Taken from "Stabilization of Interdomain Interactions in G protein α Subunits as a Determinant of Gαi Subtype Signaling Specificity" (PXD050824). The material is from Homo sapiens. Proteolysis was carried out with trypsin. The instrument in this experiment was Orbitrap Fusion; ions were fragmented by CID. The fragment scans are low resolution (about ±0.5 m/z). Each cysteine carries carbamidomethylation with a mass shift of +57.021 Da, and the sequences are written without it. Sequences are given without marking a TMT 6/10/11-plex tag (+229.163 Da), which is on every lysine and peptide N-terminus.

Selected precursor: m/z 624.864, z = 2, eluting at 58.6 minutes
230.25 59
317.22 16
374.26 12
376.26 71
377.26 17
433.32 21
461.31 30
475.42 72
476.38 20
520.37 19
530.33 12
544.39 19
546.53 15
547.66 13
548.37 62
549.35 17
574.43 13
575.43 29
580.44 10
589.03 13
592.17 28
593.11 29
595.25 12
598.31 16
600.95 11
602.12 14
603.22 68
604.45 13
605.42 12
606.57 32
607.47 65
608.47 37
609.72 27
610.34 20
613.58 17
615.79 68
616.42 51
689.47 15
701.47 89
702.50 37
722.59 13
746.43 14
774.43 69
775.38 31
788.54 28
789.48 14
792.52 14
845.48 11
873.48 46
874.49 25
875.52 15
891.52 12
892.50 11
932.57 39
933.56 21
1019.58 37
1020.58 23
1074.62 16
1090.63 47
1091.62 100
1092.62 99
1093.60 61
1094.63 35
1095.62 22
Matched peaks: [(376.26, "y(1) +K"), (475.42, "y(2) +V"), (604.45, "y(3) +E"), (701.47, "y(4) +P"), (788.54, "y(5) +S"), (875.52, "y(6) +S"), (932.57, "y(7) +G"), (317.22, "b(1) +S"), (374.26, "b(2) +G"), (461.31, "b(3) +S"), (548.37, "b(4) +S"), (774.43, "b(6) +PE"), (873.48, "b(7) +V"), (530.33, "b(4)-H2O"), (433.32, "a(3)"), (520.37, "a(4)"), (746.43, "a(6)"), (845.48, "a(7)"), (615.79, "precursor-H2O++"), (377.26, "y(1) M+1"), (476.38, "y(2) M+1"), (549.35, "b(4) M+1"), (702.50, "y(4) M+1"), (775.38, "b(6) M+1"), (789.48, "y(5) M+1"), (874.49, "b(7) M+1"), (933.56, "y(7) M+1")]
Candidate peptides:
1. SGSSPEVK - firm
Share of listed intensity explained: 44%
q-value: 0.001
Measured neutral mass: 1247.713 Da
Stretches of unproven order: none